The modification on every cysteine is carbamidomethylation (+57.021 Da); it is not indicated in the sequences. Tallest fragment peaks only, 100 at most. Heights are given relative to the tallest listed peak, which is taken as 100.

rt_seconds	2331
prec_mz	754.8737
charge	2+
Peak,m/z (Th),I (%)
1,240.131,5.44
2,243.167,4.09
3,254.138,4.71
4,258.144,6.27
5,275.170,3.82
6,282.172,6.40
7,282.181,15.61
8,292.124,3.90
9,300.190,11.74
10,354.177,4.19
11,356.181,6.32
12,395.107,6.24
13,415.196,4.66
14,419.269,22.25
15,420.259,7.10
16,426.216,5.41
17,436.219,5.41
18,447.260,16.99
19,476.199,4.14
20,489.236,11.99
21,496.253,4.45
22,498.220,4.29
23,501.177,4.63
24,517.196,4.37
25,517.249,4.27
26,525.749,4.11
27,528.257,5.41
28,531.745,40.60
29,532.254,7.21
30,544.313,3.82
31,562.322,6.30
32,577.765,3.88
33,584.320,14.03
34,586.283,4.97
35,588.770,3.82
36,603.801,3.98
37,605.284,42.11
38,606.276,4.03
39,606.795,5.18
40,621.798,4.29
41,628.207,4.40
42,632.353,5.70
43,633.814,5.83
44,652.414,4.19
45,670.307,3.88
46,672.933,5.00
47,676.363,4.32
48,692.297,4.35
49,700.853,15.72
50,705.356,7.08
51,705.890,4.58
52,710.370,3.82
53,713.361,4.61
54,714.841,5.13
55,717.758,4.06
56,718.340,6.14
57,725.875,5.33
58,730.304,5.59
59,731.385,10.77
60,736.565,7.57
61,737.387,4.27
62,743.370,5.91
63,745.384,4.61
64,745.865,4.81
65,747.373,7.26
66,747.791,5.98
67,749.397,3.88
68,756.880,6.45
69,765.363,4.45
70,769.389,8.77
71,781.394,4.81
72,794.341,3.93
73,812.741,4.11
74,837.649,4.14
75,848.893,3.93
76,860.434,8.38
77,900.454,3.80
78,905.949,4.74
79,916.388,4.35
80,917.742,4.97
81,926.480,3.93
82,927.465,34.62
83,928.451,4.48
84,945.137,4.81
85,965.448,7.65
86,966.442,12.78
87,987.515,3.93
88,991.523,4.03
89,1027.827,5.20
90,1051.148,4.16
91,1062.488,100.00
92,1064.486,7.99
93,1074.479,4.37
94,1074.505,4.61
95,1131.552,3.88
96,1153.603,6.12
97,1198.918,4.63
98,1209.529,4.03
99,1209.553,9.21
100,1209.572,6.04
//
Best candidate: ISVFPCENSSIQK 0.99
Backbone bonds with an ion: 6 of 12 | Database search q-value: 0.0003 | Protein match: Uncharacterized protein (NEF87_004597, A0ABY6HZK1) | Protein positions: 53-65 | Protein's organism: Candidatus Lokiarchaeum | Neutral mass: 1507.733 Da | Residues the ladder does not order: I1-V3, C6-E7, S9-I11, Q12-K13
Assignments: y2-NH3 = 258.144, y2 = 275.170, b3-H2O = 282.181, b3 = 300.190, b4 = 447.260, int. PCEN = 501.177, y9²⁺ = 531.745, b5 = 544.313, y5 = 562.322, y10²⁺ = 605.284, y6 = 676.363, p-H2O²⁺ = 745.865, y8 = 965.448, y9 = 1062.488, y10 = 1209.553

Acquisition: Sample from Candidatus Lokiarchaeum ossiferum. Sample conditions: material: formaldehyde-crosslinked cell lysate; treatment: IgG beads (control); extract: immunoprecipitation, on-bead digest. The proteins underwent trypsin digestion. Run on timsTOF HT.